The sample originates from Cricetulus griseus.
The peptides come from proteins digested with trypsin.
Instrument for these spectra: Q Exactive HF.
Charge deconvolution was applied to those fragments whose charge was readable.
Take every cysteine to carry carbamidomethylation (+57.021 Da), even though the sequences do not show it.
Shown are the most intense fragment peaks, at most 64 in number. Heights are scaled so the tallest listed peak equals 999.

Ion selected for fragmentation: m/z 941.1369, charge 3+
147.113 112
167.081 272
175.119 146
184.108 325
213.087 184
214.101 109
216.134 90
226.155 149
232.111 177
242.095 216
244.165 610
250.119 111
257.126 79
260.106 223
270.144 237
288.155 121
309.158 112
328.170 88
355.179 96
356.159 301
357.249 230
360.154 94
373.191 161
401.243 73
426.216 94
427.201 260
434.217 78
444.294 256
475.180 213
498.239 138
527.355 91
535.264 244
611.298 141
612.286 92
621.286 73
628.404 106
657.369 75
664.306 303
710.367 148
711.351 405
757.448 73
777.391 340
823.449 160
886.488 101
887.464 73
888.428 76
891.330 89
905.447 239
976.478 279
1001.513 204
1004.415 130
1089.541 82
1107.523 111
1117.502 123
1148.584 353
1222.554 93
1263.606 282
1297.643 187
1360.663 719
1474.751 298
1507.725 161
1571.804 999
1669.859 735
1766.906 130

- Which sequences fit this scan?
    QMIAANVLSKEEFPDFDEETGILPK	99%

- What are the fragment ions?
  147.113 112 y1
167.081 272 ?
175.119 146 ?
184.108 325 ?
213.087 184 internal PD
214.101 109 ?
216.134 90 internal SK
226.155 149 y2-H2O
232.111 177 a2
242.095 216 b2-H2O
244.165 610 y2
250.119 111 ?
257.126 79 internal AAN
260.106 223 b2
270.144 237 ?
288.155 121 ?
309.158 112 ?
328.170 88 ?
355.179 96 b3-H2O
356.159 301 ?
357.249 230 y3
360.154 94 internal FPD
373.191 161 b3
401.243 73 ?
426.216 94 b4-H2O
427.201 260 b4-NH3
434.217 78 ?
444.294 256 ?
475.180 213 internal PDFD
498.239 138 b5-NH3
527.355 91 y5
535.264 244 ?
611.298 141 b6-H2O
612.286 92 b6-NH3
621.286 73 ?
628.404 106 y6
657.369 75 ?
664.306 303 ?
710.367 148 b7-H2O
711.351 405 b7-NH3
757.448 73 y7
777.391 340 ?
823.449 160 b8-H2O
886.488 101 y8
887.464 73 ?
888.428 76 ?
891.330 89 ?
905.447 239 ?
976.478 279 ?
1001.513 204 y9
1004.415 130 ?
1089.541 82 ?
1107.523 111 ?
1117.502 123 ?
1148.584 353 y10
1222.554 93 ?
1263.606 282 y11
1297.643 187 b12-NH3
1360.663 719 y12
1474.751 298 ?
1507.725 161 y13
1571.804 999 ?
1669.859 735 ?
1766.906 130 ?